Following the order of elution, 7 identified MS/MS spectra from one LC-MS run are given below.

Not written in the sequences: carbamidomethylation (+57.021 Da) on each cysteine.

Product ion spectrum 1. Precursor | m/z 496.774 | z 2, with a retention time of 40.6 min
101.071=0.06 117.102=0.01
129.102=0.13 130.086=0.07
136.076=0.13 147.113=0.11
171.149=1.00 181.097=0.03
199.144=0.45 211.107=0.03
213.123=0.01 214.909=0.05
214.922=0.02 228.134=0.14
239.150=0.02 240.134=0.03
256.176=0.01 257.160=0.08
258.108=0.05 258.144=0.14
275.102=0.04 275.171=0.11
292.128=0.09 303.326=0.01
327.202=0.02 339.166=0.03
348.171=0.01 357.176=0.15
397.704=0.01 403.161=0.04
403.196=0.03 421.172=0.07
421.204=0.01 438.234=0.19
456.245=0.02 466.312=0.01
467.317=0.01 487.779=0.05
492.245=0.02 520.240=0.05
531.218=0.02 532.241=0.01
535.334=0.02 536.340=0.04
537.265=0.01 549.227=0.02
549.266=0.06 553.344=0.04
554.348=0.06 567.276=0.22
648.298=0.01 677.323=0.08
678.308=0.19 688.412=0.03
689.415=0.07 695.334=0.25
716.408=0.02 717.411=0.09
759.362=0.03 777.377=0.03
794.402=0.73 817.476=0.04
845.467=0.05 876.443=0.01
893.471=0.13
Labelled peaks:
147.113: y1 +K
275.171: y2 +Q
438.234: y3 +Y
567.276: y4 +E
695.334: y5 +Q
348.171: y5^2+
794.402: y6 +V
397.704: y6^2+
893.471: y7 +V
199.144: b2 +VV
129.102: y1-H2O
130.086: y1-NH3
257.160: y2-H2O
258.144: y2-NH3
421.204: y3-NH3
549.266: y4-H2O
677.323: y5-H2O
678.308: y5-NH3
339.166: y5-H2O^2+
777.377: y6-NH3
876.443: y7-NH3
171.149: a2
228.134: internal VQ
258.108: internal QE
292.128: internal YQ
327.202: internal VVQ
357.176: internal VQE
403.161: internal QEY-H2O
421.172: internal QEY
456.245: internal VVQE
520.240: internal VQEY
549.227: internal QEYQ
101.071: imm. Q
136.076: imm. Y
Putative peptide: VVVQEYQK
Conf.: high

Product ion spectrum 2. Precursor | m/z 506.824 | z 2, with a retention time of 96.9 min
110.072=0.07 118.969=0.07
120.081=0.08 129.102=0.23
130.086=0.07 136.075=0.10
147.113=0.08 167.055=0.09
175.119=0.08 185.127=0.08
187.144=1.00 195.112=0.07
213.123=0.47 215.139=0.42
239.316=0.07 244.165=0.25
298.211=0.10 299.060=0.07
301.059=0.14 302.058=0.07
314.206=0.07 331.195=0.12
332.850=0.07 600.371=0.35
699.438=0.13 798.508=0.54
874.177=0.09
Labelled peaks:
147.113: y1 +K
244.165: y2 +P
331.195: y3 +S
600.371: y6 +VGL
699.438: y7 +V
798.508: y8 +V
215.139: b2 +TI
314.206: b3 +V
129.102: y1-H2O
130.086: y1-NH3
187.144: a2
298.211: internal VVV
Putative peptide: TIVVVGLSPK
Conf.: high

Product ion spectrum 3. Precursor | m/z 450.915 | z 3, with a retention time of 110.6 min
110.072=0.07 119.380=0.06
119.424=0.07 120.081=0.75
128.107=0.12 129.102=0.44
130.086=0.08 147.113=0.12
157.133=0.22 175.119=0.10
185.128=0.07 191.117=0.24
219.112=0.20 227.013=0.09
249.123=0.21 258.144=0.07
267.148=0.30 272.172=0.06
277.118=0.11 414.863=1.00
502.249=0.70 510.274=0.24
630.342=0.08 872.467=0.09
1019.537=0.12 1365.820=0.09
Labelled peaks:
147.113: y1 +K
502.249: y4 +PEE
630.342: y5 +K
872.467: y7 +EI
1019.537: y8 +F
510.274: y8^2+
185.128: b2 +IA
129.102: y1-H2O
130.086: y1-NH3
258.144: y2-H2O
157.133: a2
191.117: internal AF-CO
219.112: internal AF
249.123: internal FE-CO
277.118: internal FE
120.081: imm. F
Putative peptide: IAFFEIKPEEK
Conf.: high

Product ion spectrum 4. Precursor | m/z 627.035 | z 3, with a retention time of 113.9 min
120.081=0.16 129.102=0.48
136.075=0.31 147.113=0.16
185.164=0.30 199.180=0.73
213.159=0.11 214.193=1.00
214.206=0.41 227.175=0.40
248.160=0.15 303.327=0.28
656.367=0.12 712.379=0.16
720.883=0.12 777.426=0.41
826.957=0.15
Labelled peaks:
147.113: y1 +K
248.160: y2 +T
656.367: y11^2+
720.883: y12^2+ +E
777.426: y13^2+ +I
826.957: y14^2+ +V
227.175: b2 +LL
129.102: y1-H2O
712.379: y12-NH3^2+
199.180: a2
185.164: internal LV-CO
213.159: internal LV
Putative peptide: LLVIEKDETLNHLITK
Conf.: fairly high

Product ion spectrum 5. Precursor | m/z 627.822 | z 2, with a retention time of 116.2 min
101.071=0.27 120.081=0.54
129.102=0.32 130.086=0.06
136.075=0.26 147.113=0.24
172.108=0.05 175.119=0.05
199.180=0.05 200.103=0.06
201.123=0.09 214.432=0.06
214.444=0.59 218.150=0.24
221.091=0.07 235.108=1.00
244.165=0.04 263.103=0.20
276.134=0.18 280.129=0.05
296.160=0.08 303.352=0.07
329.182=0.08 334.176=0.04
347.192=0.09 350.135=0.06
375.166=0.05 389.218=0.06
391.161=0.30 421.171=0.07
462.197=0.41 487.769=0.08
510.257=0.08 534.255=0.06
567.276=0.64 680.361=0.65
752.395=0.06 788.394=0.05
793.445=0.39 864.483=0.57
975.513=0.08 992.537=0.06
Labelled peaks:
147.113: y1 +K
218.150: y2 +A
347.192: y3 +E
510.257: y4 +Y
567.276: y5 +G
680.361: y6 +I
793.445: y7 +I
864.483: y8 +A
992.537: y9 +Q
263.103: b2 +DF
391.161: b3 +Q
462.197: b4 +A
129.102: y1-H2O
130.086: y1-NH3
201.123: y2-NH3
329.182: y3-H2O
975.513: y9-NH3
487.769: y9-H2O^2+
235.108: a2
172.108: internal QA-CO
200.103: internal QA
221.091: internal GY
276.134: internal FQ
334.176: internal IGY
350.135: internal GYE
421.171: internal GYEA
101.071: imm. Q
120.081: imm. F
136.075: imm. Y
Putative peptide: DFQAIIGYEAK
Conf.: high

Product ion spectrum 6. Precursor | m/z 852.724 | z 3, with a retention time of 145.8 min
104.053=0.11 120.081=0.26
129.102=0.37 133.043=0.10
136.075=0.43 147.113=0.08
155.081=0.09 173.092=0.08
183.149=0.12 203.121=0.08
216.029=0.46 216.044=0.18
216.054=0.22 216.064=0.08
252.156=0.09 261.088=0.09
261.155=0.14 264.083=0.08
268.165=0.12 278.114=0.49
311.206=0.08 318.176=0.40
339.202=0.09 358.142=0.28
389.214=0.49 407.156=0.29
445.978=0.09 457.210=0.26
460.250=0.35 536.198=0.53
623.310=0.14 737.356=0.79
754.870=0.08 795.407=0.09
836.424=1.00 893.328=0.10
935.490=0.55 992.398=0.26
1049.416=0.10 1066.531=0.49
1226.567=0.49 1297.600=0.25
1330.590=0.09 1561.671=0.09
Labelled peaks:
147.113: y1 +K
261.155: y2 +N
318.176: y3 +G
389.214: y4 +A
460.250: y5 +A
623.310: y6 +Y
737.356: y7 +N
836.424: y8 +V
935.490: y9 +V
1066.531: y10 +M
1226.567: y11 +C
1297.600: y12 +A
278.114: b2 +YN
407.156: b3 +E
536.198: b4 +E
893.328: b7 +PME
992.398: b8 +V
1049.416: b9 +G
1330.590: b12 +PLA
129.102: y1-H2O
261.088: b2-NH3
155.081: internal GP
268.165: internal GPL
339.202: internal GPLA
358.142: internal EPM
457.210: internal PMEV
104.053: imm. M
133.043: imm. C(cam)
136.075: imm. Y
Putative peptide: YNEEPMEVGPLACMVVNYAAGNK
Conf.: high

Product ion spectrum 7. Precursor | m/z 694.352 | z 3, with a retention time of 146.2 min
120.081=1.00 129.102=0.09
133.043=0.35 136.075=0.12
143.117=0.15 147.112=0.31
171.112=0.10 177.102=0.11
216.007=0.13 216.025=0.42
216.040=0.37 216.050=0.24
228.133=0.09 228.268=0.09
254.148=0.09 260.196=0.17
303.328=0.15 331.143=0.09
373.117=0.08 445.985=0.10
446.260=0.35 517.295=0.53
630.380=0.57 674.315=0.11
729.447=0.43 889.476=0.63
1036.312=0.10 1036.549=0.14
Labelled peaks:
147.112: y1 +K
260.196: y2 +L
446.260: y4 +GE
517.295: y5 +A
630.380: y6 +I
729.447: y7 +V
889.476: y8 +C
1036.549: y9 +F
171.112: b2 +VA
331.143: b3 +C
674.315: b6 +ETL
129.102: y1-H2O
143.117: a2
120.081: imm. F
133.043: imm. C(cam)
Putative peptide: VACETLLSNGFCVIAGELK
Conf.: high

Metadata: The material is from Nautilia sp. PV-1. The study examines how hydrostatic pressure affects protein expression in a piezophilic, thermophilic, chemolithoautotrophic deep-sea vent bacterium. Cells were grown in a high-pressure continuous culture at high pressure (20 MPa) and low pressure, and in low-pressure batch culture, and compared by label-free spectral-counting proteomics with two biological and two technical replicates. Cells lysed in Laemmli buffer with sonication and urea, SDS-PAGE gel bands trypsin-digested, peptides desalted on a precolumn and separated on a 75 µm nano column; label-free spectral counting on Q Exactive HF with nanoelectrospray. Sample conditions: strain: PV-1; material: cells; genome: NZ_CP026530. Proteolysis was carried out with trypsin. The data come from Q Exactive HF.